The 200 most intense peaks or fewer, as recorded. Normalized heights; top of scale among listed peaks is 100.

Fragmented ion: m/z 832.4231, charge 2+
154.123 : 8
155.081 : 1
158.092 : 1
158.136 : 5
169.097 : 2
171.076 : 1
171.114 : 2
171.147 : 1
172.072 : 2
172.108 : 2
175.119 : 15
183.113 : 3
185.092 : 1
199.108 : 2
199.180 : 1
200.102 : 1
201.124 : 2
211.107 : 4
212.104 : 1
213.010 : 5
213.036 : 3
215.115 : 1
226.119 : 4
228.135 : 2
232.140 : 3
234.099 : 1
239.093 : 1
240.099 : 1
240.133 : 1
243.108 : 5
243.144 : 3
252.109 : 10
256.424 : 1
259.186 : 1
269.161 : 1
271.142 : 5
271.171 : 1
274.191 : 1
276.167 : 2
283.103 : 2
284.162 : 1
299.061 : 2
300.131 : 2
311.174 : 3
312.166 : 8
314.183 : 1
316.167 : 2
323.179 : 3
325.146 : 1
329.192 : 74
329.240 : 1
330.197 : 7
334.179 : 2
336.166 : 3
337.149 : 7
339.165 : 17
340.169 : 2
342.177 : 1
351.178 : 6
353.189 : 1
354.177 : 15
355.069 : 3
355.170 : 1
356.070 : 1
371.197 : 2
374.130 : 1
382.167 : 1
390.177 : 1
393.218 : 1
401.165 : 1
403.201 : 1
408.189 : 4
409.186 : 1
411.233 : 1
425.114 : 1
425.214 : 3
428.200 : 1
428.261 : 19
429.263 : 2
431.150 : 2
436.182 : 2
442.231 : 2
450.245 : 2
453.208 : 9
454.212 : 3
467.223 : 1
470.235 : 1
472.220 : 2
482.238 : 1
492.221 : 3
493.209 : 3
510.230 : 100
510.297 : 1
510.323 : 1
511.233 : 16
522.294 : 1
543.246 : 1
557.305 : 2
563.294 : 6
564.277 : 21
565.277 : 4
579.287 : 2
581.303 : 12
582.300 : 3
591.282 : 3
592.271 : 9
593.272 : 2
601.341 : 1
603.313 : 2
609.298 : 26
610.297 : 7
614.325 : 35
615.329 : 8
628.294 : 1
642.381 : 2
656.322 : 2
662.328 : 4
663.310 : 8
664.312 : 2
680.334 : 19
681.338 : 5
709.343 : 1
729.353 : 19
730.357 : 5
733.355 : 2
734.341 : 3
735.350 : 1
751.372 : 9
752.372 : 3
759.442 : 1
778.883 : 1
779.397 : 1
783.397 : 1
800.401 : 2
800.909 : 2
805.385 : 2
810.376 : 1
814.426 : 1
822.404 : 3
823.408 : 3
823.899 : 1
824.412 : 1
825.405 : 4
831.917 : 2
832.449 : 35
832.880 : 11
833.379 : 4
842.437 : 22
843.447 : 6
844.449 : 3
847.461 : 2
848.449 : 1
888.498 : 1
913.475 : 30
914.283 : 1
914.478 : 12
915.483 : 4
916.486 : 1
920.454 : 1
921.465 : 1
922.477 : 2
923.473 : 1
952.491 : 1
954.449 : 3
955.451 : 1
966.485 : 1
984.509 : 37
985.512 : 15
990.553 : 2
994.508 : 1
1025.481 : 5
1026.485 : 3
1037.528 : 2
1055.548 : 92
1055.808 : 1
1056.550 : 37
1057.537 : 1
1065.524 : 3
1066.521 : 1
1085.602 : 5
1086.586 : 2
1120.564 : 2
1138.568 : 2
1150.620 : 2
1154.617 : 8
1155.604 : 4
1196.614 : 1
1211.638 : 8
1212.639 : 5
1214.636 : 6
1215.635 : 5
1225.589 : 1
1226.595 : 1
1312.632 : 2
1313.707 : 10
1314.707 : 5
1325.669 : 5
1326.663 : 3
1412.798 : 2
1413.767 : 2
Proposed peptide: [Gln->pyro-Glu]-QVQNGVAAALDGEVPGR
Probability: 99%
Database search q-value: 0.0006; Protein: Lipid-binding serum glycoprotein C-terminal domain-containing protein (CHLRE_06g278122v5, A0A2K3DNW6); Location: 235-251; Taxon: Chlamydomonas reinhardtii; Measured neutral mass: 1662.832 Da
Peaks accounted for: 510.23 (b5), 1055.55 (y11), 329.19 (y3), 1056.55 (y11+i), 984.51 (y10), 614.33 (y6), 913.48 (y9), 609.30 (b6), 842.44 (y8), 729.35 (y7), 680.33 (b7), 428.26 (y4), 339.17 (b3), 511.23 (b5+i), 175.12 (y1), 985.51 (y10+i), 914.48 (y9+i), 581.30 (a6), 751.37 (b8), 453.21 (b4), 592.27 (b6-17), 663.31 (b7-17), 1211.64 (y13), 312.17 (y3-17), 1154.62 (y12), 615.33 (y6+i), 610.30 (b6+i), 330.20 (y3+i), 843.45 (y8+i), 243.11 (internal-QN), 681.34 (b7+i), 730.36 (y7+i), 1325.67 (y14), 1212.64 (y13+i), 271.14 (internal-NGV), 662.33 (b7-18), 825.41 (y8-17), 211.11 (b2), 915.48 (y9+2i), 844.45 (y8+2i), 822.40 (b9), 734.34 (b8-17), 823.41 (b9+i), 1326.66 (y14+i), 752.37 (b8+i), 591.28 (b6-18), 425.21 (a4), 183.11 (a2), 454.21 (b4+i), 311.17 (a3), 232.14 (y2), 492.22 (b5-18), 436.18 (b4-17), 429.26 (y4+i), 1037.53 (y11-18), 664.31 (b7-17+i), 172.07 (internal-NG), 300.13 (internal-QNG), 228.14 (internal-VQ), 340.17 (b3+i), 805.39 (b9-17), 557.31 (y5), 733.36 (b8-18), 593.27 (b6-17+i), 171.11 (internal-VA), 916.49 (y9+3i), 215.12 (y2-17), 482.24 (a5), 158.09 (y1-17), 342.18 (internal-VQN), 824.41 (b9+2i), 411.23 (y4-17), 155.08 (internal-PG), 735.35 (b8-17+i), 401.17 (internal-DGEV)

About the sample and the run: Sample origin: Chlamydomonas reinhardtii. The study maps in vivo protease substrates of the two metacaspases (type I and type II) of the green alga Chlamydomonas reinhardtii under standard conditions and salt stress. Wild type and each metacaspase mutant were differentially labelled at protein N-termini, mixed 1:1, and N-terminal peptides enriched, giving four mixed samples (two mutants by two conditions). Peptides were generated by digestion with trypsin. Data were collected with HCD fragmentation on Q Exactive HF.